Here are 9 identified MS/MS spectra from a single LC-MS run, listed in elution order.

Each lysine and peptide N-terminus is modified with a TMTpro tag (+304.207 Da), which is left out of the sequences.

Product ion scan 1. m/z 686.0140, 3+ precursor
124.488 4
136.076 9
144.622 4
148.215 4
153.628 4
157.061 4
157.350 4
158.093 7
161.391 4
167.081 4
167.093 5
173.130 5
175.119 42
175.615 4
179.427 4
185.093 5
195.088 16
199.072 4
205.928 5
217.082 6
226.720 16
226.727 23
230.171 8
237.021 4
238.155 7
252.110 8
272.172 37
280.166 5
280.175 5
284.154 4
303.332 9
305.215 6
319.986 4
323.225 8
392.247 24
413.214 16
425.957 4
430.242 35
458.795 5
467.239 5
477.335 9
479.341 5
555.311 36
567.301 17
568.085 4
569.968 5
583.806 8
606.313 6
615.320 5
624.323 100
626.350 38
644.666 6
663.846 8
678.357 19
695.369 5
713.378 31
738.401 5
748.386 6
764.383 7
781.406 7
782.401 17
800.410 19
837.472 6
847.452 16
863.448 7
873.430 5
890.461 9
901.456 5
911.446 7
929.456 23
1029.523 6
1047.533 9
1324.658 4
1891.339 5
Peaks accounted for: y6 (624.323), y1 (175.119), b3 (626.350), b2 (555.311), y4 (430.242), b4 (713.378), b1 (392.247), b6 (929.456), b5 (800.410), y5 (567.301), b5-18 (782.401), y4-17 (413.214), int. GH (195.088), Y immonium (136.076), int. GHG (252.110), b6-18 (911.446), y1-17 (158.093), int. SE (217.082), intact tag (305.215), y6-18 (606.313), b4-18 (695.369), a6 (901.456), int. GH-28 (167.093), int. SE-18 (199.072), y5^2 (284.154)
Candidate: SYASSETM(ox)VRGHGPTR [0.98]
Explained intensity: 58%
Order not fixed by the main ion series: T7-R10, G13-T15

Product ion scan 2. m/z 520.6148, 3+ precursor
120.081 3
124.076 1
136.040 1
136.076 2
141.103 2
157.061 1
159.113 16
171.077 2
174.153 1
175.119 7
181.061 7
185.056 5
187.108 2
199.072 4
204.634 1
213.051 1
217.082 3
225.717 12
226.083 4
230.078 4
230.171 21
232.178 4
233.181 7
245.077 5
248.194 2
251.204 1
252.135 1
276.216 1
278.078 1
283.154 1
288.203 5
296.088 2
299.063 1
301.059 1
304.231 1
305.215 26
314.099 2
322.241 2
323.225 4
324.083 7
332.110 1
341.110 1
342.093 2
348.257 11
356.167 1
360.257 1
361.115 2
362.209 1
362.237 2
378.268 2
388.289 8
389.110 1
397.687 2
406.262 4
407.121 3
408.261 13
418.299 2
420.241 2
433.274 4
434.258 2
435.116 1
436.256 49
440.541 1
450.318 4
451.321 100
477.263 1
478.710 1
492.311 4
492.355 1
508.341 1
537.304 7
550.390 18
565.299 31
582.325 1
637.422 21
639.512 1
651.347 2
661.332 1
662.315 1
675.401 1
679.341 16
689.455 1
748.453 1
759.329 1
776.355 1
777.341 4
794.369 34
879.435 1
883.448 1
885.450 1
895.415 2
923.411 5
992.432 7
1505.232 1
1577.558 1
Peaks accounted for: y1 (451.321), b1 (436.256), b4 (794.369), b2 (565.299), intact tag (305.215), y3 (637.422), y2 (550.390), int. SV-28 (159.113), b3 (679.341), a1 (408.261), b6-18 (992.432), a2 (537.304), int. DE (245.077), b5 (923.411), int. ND (230.078), b4-17 (777.341), int. ES-18 (199.072), int. ES (217.082), int. SV (187.108), a3 (651.347), a5 (895.415), int. DES-18 (314.099), b4-18 (776.355), int. DES (332.110), y4-18 (748.453), b3-18 (661.332), b3-17 (662.315)
Candidate: MENDESVK [0.99]
Explained intensity: 66%
Order not fixed by the main ion series: none

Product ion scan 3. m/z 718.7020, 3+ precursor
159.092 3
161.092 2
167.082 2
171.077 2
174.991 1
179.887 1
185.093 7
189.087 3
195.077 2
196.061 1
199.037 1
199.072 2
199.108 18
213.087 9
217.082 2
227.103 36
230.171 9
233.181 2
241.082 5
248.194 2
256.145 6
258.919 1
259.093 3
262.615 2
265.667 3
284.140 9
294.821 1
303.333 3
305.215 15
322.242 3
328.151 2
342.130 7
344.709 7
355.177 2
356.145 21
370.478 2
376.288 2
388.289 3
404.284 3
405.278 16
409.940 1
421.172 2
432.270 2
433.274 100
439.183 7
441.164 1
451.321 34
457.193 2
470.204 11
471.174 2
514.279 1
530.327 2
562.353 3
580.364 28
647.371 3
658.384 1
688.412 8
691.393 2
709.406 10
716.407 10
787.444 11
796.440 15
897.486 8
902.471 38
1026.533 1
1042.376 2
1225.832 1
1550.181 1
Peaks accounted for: b1 (433.274), b5 (902.471), int. PE (227.103), y1 (451.321), y2 (580.364), int. PEE (356.145), int. PE-28 (199.108), a1 (405.278), intact tag (305.215), y4 (796.440), int. PWAD (470.204), b4 (787.444), b3 (716.407), y3 (709.406), int. DP (213.087), int. PW (284.140), a3 (688.412), y5 (897.486), int. DPE (342.130), int. DP-28 (185.093), int. PW-28 (256.145), int. EE-18 (241.082), W immonium (159.092), int. TS (189.087), int. EE (259.093), y2-18 (562.353), int. SE (217.082), y3-18 (691.393), int. SE-18 (199.072), int. TS-18 (171.077), int. DPEE (471.174), b2 (530.327), int. TS-28 (161.092), int. PWA (355.177), int. PEET (457.193), y6 (1026.533)
Candidate: QPWADPEETSEEK [0.99]
Explained intensity: 86%
Order not fixed by the main ion series: P6-E7

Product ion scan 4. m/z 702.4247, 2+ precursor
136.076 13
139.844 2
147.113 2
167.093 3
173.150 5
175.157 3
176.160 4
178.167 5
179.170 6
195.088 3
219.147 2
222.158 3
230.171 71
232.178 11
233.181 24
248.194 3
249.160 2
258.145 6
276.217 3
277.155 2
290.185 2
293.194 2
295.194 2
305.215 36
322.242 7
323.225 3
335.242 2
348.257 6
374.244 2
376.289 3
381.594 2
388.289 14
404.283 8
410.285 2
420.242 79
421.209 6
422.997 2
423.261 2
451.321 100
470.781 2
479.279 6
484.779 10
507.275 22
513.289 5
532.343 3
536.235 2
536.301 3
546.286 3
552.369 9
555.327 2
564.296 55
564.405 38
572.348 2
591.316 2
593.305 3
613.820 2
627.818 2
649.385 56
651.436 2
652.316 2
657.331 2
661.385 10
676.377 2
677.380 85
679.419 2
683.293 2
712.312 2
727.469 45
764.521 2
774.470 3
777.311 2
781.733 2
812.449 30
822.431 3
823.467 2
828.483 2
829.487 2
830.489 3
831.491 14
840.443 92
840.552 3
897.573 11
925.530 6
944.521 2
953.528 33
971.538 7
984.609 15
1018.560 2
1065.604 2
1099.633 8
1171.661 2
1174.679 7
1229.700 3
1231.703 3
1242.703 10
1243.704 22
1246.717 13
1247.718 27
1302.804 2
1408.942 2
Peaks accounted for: y1 (451.321), b5 (840.443), b4 (677.380), b1 (420.242), a4 (649.385), b3 (564.296), y3 (727.469), y2 (564.405), intact tag (305.215), b6 (953.528), a5 (812.449), b2 (507.275), y6 (984.609), Y immonium (136.076), y5 (897.573), int. SGLY (421.209), int. SGL (258.145), a6 (925.530), a2 (479.279), b3-18 (546.286), y4 (840.552), a3 (536.301), b5-18 (822.431), int. LY-28 (249.160), int. LY (277.155)
Candidate: DSGLYLK [0.99]
Explained intensity: 64%
Order not fixed by the main ion series: none

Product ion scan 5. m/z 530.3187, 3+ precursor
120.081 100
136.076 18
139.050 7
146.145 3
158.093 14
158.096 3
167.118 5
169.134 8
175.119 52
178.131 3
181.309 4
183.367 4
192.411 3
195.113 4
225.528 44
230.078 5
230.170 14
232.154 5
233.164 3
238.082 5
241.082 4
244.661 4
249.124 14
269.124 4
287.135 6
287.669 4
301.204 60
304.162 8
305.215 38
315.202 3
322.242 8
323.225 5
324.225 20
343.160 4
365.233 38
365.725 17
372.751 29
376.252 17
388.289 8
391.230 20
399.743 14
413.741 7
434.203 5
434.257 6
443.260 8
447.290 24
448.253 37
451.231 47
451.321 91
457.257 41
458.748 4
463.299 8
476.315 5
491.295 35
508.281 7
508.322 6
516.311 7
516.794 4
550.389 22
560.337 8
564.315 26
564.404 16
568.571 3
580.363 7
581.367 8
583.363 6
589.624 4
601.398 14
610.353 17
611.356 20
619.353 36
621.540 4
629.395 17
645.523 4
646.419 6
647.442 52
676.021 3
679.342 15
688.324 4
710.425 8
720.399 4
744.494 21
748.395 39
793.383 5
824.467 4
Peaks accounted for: y1 (451.321), y3 (647.442), b3 (748.395), intact tag (305.215), b2 (619.353), b1 (491.295), y4^2 (372.751), y2 (550.389), y4 (744.494), y3^2 (324.225), a1 (463.299), a3 (720.399)
Candidate: WQEPPPVK [0.99]
Explained intensity: 29%
Order not fixed by the main ion series: none

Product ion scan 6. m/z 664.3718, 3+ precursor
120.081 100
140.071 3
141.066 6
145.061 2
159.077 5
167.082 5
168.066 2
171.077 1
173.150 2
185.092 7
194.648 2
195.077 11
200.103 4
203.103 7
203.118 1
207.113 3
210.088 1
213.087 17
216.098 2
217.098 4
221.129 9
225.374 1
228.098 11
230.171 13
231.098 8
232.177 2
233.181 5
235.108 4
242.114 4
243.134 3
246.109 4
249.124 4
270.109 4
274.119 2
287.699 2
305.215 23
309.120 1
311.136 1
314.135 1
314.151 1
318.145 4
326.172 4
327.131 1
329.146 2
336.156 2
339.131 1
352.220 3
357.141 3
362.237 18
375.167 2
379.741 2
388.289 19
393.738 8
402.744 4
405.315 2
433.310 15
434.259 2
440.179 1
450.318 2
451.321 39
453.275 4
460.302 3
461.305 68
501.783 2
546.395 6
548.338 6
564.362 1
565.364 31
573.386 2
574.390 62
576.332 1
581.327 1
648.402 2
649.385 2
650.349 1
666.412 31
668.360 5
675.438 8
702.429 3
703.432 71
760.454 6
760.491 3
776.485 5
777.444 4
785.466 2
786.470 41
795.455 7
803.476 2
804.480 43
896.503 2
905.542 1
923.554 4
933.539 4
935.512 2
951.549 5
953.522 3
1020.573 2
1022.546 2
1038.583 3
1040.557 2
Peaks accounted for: F immonium (120.081), b4 (703.432), b2 (461.305), b3 (574.390), b5 (804.480), b5-18 (786.470), y1 (451.321), y2 (565.364), y3 (666.412), intact tag (305.215), b1 (362.237), int. ET-18 (213.087), a2 (433.310), int. SGT-18 (228.098), int. TF-28 (221.129), int. ET (231.098), a4 (675.438), y4 (795.455), int. ET-28 (203.103), int. GT-18 (141.066), y2-17 (548.338), a3 (546.395), a5 (776.485), b6 (951.549), int. GT (159.077), int. FS (235.108), int. FS-18 (217.098), int. TFS-18 (318.145), b6-18 (933.539), a6 (923.554), y4-18 (777.444), int. TF (249.124), int. SGT (246.109), int. FS-28 (207.113), y6 (953.522), int. LE (243.134), b7 (1038.583), int. SG (145.061), y3-17 (649.385), b7-18 (1020.573), y5 (896.503), y7 (1040.557), y6-18 (935.512), y7-18 (1022.546), int. TN (216.098), int. TFS (336.156), y3-18 (648.402)
Candidate: GVLETFSGTETNK [0.99]
Explained intensity: 80%
Order not fixed by the main ion series: none

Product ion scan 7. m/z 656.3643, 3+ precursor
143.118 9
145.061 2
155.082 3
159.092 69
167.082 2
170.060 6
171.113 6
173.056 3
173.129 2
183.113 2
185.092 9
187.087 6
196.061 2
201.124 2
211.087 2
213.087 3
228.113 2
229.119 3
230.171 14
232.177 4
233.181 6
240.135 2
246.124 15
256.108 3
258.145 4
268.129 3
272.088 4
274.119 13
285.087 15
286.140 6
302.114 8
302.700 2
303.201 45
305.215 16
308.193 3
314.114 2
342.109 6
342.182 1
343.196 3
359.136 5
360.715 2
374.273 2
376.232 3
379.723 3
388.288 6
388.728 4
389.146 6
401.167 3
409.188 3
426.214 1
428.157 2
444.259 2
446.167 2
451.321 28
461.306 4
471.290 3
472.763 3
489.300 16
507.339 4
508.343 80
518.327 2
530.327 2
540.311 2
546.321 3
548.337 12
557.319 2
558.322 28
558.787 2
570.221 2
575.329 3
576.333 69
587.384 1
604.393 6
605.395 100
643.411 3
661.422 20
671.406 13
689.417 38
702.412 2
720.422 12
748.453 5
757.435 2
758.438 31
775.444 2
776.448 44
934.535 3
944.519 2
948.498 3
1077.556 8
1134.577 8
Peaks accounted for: y3 (605.395), y2 (508.343), W immonium (159.092), b3 (576.333), y3^2 (303.201), b5 (776.448), b4 (689.417), b5-18 (758.438), b3-18 (558.322), y1 (451.321), a4 (661.422), b2 (489.300), intact tag (305.215), int. SW-28 (246.124), int. SW (274.119), b4-18 (671.406), a3 (548.337), y4 (720.422), int. DP-28 (185.092), int. GL-28 (143.118), int. WD (302.114), b8 (1134.577), b7 (1077.556), int. SWD (389.146), int. DGL (286.140), int. GL (171.113), int. WDG (359.136), a5 (748.453), a2 (461.306), int. PG (155.082), b2-18 (471.290), int. DG (173.056), int. DGLD (401.167), int. DP (213.087), int. SW-18 (256.108), int. LD (229.119), int. DG-28 (145.061), int. SI (201.124), b6-18 (944.519), a1 (374.273), int. SWDG (446.167), y4^2 (360.715), y4-18 (702.412), int. SI-18 (183.113), int. SI-28 (173.129), y3-18 (587.384)
Candidate: PSSISWDGLDPGK [0.90]
Explained intensity: 84%
Order not fixed by the main ion series: P1-S2, W6-D7

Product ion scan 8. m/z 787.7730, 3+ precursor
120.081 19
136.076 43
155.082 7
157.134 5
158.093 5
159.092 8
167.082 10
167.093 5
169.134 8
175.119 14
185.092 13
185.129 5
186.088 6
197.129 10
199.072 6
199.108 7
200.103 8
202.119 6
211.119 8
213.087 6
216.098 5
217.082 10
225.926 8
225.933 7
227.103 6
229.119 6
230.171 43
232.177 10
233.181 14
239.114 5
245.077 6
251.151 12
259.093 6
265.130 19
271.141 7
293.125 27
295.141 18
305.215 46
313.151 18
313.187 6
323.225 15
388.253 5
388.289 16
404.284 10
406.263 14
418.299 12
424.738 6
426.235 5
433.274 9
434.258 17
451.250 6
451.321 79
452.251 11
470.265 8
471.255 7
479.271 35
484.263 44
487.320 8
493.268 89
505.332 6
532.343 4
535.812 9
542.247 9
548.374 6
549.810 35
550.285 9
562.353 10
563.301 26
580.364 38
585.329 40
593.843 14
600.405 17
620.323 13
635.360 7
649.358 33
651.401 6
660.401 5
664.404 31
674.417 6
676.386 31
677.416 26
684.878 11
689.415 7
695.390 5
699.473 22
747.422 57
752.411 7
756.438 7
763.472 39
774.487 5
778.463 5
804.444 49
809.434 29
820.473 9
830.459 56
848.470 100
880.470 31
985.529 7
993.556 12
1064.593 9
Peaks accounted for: b5 (848.470), b6^2 (493.268), y1 (451.321), b4 (747.422), b5-18 (830.459), intact tag (305.215), b6-18^2 (484.263), b8^2 (585.329), y2 (580.364), b7^2 (549.810), b9^2 (649.358), b3 (676.386), y6 (880.470), y5 (809.434), b2 (563.301), b1 (434.258), a1 (406.263), y7 (993.556), int. HL (251.151), b10^2 (684.878), y2-18 (562.353), int. DE-28 (217.082), a5 (820.473), y8 (1064.593), int. AQ (200.103), int. TH-28 (211.119), b6 (985.529), y4 (752.411), int. AQA (271.141), int. DE (245.077), int. LAQ (313.187), int. AGG (186.088), y3 (695.390), int. TH (239.114), int. LA (185.129), int. LA-28 (157.134)
Candidate: EELATHLAQAIAGGDEK [0.99]
Explained intensity: 53%
Order not fixed by the main ion series: none

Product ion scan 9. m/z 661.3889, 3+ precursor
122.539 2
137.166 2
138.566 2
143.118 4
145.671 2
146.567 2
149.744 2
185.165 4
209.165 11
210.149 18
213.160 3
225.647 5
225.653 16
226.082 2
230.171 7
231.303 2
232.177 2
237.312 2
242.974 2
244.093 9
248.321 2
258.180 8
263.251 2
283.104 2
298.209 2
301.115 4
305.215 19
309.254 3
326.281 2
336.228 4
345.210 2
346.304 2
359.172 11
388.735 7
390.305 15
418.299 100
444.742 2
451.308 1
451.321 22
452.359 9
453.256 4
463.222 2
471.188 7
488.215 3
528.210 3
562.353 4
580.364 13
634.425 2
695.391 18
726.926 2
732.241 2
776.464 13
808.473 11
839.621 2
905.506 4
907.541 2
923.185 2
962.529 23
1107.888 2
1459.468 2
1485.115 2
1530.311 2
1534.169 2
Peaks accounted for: b1 (418.299), b6 (962.529), y1 (451.321), intact tag (305.215), y3 (695.391), a1 (390.305), b4 (776.464), y2 (580.364), y4 (808.473), int. PFN (359.172), int. NE (244.093), int. IV-28 (185.165), y2-18 (562.353), int. NEG (301.115), b5 (905.506), int. IV (213.160), int. PFNE (488.215), int. NE-18 (226.082), a3 (634.425), y5 (907.541), int. NEG-18 (283.104)
Candidate: LPFNEGIVLDEK [0.99]
Explained intensity: 64%
Order not fixed by the main ion series: P2-N4

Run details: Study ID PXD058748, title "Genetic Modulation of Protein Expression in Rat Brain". The sample analysed here came from Rattus norvegicus. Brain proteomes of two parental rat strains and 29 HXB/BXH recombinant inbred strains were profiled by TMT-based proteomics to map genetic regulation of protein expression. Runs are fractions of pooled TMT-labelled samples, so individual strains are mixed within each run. Sample details: material: whole brain. Proteolysis was carried out with trypsin. Spectra were acquired by HCD fragmentation; the instrument was Orbitrap Fusion.